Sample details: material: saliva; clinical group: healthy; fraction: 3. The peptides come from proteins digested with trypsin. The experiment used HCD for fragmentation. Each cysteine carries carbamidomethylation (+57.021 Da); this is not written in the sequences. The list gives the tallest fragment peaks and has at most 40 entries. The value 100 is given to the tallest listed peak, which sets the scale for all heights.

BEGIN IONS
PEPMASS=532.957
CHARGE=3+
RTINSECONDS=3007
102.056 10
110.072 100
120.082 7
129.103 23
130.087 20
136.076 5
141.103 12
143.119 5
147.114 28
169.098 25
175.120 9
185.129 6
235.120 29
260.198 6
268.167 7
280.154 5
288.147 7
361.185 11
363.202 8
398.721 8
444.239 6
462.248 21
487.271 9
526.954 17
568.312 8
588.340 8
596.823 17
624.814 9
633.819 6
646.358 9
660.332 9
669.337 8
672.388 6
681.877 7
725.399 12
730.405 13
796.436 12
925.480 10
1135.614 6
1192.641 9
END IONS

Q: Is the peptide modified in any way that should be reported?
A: Yes (deamidation on Q8).

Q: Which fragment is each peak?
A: {"Imm-E": 102.06, "Imm-H": 110.07, "y1-H2O": 129.10, "y1-NH3": 130.09, "internal-PA-CO": 141.10, "y1": 147.11, "internal-PA": 169.10, "internal-AL": 185.13, "b2": 235.12, "y2": 260.20, "internal-PAV": 268.17, "b6 2+": 280.15, "b3-H2O": 288.15, "y6 2+": 363.20, "y7 2+": 398.72, "b5-H2O": 444.24, "b5": 462.25, "y14 3+": 487.27, "precursor-H2O 3+": 526.95, "y10 2+": 568.31, "y5": 588.34, "y11 2+": 596.82, "b12-H2O 2+": 624.81, "b12 2+": 633.82, "y12 2+": 646.36, "b13-H2O 2+": 660.33, "b13 2+": 669.34, "b7": 672.39, "y13 2+": 681.88, "y6": 725.40, "y14 2+": 730.41, "y7": 796.44, "y8": 925.48, "y10": 1135.61, "y11": 1192.64}

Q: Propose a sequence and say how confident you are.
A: HPAVGPIQ(deam)AHQEALK, 0.99